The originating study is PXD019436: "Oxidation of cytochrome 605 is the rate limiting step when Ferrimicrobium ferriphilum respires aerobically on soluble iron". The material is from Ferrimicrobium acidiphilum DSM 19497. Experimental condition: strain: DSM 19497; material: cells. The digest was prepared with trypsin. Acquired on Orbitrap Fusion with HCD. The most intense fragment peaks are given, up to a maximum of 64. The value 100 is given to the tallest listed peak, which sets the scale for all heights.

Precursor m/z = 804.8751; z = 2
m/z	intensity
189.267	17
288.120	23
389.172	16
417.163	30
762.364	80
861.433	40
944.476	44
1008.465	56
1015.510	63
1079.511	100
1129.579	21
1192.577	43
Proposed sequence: TDAELAM[+15.9949]VTEELDR
Match confidence: 0.90
Could also be: none
Mods: oxidation on M7; Theoretical neutral mass: 1607.7349 Da; Matched intensity: 82%; Source protein: Chromosome partition protein Smc (smc1, A0A0D8FW87); Residues: 310-323
Annotation: [(288.12, "b3"), (417.16, "b4"), (762.36, "y6"), (861.43, "y7"), (944.48, "y8-CH4SO"), (1008.47, "y8"), (1015.51, "y9-CH4SO"), (1079.51, "y9")]